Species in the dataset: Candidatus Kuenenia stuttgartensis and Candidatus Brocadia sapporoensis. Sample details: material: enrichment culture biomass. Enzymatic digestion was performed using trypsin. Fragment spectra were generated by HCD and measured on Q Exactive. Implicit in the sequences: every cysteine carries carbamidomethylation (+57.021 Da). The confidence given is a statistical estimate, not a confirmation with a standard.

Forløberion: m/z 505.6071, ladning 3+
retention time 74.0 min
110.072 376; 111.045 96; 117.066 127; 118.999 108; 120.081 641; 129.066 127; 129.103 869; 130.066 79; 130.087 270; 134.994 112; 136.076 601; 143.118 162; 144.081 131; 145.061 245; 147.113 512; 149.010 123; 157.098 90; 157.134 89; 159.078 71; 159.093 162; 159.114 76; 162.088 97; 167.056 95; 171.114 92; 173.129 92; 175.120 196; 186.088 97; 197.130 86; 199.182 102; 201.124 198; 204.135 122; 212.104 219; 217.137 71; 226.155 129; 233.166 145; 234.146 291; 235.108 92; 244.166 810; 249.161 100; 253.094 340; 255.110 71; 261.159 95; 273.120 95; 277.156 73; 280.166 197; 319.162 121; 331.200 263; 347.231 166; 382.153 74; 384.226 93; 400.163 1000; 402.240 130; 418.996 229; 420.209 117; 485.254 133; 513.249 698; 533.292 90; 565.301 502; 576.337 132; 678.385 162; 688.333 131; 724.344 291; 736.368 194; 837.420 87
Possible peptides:
  DHFIPNILYASPK: almost certain, 99%
PTMs: none; Elemental formula: C72H107N17O19; Theoretical neutral mass: 1513.7929 Da; Precursor error: +4.3 ppm; Matched intensity: 65%; Backbone bonds with an ion: 10 of 12; Protein match: Cupin type-2 domain-containing protein (KsCSTR_40860, Q1Q7J4); Measured neutral mass: 1513.799 Da; Order not fixed by the main ion series: D1-H2, P5-N6
Ion assignments:
imm(H)	110.072
imm(F)	120.081
y1-H2O+	129.103
y1-NH3+	130.087
imm(Y)	136.076
y1+	147.113
y3-H2O++	157.098
internal AS	159.078
internal PN	212.104
y2-H2O+	226.155
internal FI-CO	233.166
internal YA	235.108
y2+	244.166
internal LY-CO	249.161
b2+	253.094
internal FI	261.159
internal LY	277.156
y3+	331.200
b3-H2O+	382.153
y4-H2O+	384.226
b3+	400.163
y4+	402.240
a4+	485.254
b4+	513.249
y5+	565.301
y6+	678.385
b6+	724.344